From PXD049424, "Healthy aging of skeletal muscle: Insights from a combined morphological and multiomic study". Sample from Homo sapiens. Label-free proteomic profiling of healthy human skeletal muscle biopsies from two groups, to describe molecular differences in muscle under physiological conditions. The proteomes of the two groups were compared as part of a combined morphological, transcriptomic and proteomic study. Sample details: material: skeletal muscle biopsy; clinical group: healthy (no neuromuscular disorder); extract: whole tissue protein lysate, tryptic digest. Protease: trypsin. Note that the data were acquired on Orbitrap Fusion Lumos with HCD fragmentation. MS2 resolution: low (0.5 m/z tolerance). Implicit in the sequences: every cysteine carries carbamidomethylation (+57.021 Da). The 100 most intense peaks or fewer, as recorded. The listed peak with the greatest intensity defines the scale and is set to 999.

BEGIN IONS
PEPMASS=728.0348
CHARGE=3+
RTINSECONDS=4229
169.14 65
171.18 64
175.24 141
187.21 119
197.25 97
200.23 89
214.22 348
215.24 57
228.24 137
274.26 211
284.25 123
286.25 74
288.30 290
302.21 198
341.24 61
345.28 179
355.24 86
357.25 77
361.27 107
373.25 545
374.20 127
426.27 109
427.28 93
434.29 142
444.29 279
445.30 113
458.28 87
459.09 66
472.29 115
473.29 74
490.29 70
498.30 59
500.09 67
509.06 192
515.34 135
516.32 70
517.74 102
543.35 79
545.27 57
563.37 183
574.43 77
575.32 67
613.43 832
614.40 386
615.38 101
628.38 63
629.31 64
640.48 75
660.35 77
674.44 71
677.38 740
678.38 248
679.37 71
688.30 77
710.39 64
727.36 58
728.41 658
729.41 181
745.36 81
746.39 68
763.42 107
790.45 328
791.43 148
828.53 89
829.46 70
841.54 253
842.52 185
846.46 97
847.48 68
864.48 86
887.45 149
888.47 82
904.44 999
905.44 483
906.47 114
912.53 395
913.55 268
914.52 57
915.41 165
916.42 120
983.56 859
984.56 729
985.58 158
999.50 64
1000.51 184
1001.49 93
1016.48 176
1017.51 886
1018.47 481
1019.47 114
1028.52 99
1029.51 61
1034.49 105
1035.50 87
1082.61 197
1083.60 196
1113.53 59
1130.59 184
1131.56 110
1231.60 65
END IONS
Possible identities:
1. VNFETTATSTILNINECVR, 0.99
Share of listed intensity explained: 40% | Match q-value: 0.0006 | Observed mass: 2181.083 Da
Fragment annotation:
175.24 y1
214.22 b2
274.26 y2
361.27 b3
434.29 y3
472.29 b4-H2O
490.29 b4
545.27 y4-H2O
563.37 y4 or a5
674.44 b6-H2O
677.38 y5
678.38 y5+i
710.39 y12(2+)
745.36 b7-H2O
763.42 b7
790.45 y6
791.43 y6+i
846.46 b8-H2O
864.48 b8
887.45 y7-NH3
888.47 y7-NH3+i
904.44 y7
905.44 y7+i
999.50 y8-H2O
1000.51 y8-NH3
1001.49 y8-NH3+i
1017.51 y8
1018.47 y8+i
1034.49 b10-H2O
1035.50 b10-H2O+i
1130.59 y9
1131.56 y9+i
1231.60 y10